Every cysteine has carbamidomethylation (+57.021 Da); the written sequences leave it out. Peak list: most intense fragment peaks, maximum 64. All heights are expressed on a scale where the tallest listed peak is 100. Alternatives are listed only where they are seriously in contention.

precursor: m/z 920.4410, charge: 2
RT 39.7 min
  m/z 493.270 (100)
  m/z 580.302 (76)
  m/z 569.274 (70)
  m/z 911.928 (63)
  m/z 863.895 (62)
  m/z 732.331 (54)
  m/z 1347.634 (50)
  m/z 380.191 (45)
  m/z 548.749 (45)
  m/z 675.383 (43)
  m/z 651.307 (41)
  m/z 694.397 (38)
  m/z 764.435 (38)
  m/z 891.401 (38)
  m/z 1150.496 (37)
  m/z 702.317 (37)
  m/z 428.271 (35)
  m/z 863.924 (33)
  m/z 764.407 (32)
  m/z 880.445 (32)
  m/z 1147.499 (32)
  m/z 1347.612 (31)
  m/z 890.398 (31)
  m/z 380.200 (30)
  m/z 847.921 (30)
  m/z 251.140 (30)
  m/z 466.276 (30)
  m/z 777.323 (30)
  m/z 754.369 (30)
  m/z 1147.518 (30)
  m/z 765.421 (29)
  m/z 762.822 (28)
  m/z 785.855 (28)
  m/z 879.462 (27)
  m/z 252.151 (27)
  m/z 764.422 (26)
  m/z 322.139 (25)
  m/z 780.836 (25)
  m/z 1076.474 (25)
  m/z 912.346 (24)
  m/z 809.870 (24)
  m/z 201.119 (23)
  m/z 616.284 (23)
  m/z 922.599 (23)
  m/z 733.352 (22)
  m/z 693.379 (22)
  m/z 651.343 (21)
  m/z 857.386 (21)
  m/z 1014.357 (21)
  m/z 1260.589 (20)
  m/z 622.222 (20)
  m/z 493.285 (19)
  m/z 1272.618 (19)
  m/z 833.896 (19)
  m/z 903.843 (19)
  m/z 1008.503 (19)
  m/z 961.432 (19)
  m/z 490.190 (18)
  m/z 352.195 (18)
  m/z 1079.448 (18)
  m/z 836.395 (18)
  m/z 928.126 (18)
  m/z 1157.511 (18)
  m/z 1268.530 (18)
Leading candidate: IHEISLADAGTYYCVK, probability 99%
Matched intensity: 41% | Bond coverage: 10 of 15 | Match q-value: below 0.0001 | Measured neutral mass: 1838.867 Da | Order not fixed by the main ion series: H2-E3, G10-T11, Y13-K16
Ions assigned: 322.139 (GTY internal), 352.195 (a3), 380.191 (b3), 493.270 (b4), 569.274 (y4), 580.302 (b5), 675.383 (b6-H2O), 693.379 (b6), 732.331 (y5), 764.435 (b7), 863.895 (y15++), 879.462 (b8), 890.398 (y7), 911.928 (precursor-NH3++), 961.432 (y8), 1076.474 (y9), 1147.518 (y10), 1260.589 (y11), 1347.634 (y12)

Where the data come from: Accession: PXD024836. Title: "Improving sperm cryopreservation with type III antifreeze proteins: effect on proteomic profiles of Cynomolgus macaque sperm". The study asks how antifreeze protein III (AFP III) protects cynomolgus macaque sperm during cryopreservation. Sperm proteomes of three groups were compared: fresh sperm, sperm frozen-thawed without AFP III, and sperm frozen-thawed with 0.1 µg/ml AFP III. Conditions of this sample: organism: Macaca fascicularis; material: sperm. Digest: trypsin. Acquisition was done on timsTOF Pro.